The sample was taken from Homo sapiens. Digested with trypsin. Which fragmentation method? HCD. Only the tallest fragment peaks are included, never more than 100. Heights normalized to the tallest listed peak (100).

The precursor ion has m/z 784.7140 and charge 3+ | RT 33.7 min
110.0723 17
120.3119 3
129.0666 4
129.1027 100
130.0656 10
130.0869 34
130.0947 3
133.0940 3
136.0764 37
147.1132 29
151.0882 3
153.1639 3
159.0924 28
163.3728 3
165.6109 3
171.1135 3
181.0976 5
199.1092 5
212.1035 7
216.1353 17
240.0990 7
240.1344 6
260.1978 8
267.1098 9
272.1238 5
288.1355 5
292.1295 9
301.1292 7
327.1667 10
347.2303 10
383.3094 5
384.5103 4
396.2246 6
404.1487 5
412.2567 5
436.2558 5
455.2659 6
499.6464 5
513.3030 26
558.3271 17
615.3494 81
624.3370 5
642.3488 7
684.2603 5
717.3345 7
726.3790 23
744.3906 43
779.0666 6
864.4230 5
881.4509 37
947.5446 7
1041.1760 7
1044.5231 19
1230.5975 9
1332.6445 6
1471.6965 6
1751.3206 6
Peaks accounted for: 129.10 is y1-H2O | 615.35 is y6 | 744.39 is y7 | 881.45 is y8 | 136.08 is imm. Y | 130.09 is y1-NH3 | 147.11 is y1 | 159.09 is imm. W | 726.38 is y7-H2O | 1044.52 is y9 | 110.07 is imm. H | 558.33 is y5 | 216.14 is b2 | 347.23 is y3 | 1230.60 is y10 | 267.11 is internal HE | 292.13 is internal YQ | 260.20 is y2 | 301.13 is internal YH | 212.10 is internal PN | 1471.70 is b11 | 455.27 is b4-H2O | 864.42 is y8-NH3 | 199.11 is b2-NH3 | 288.14 is internal TW
Candidate: KSKEEYQQTWYHEGPNSLK (very strong, 99%)
Calculated monoisotopic mass: 2351.1182 Da; Precursor error: +0.8 ppm; Explained intensity: 75%; Backbone bonds with an ion: 10 of 18; Organism: Homo sapiens; Neutral mass: 2351.120 Da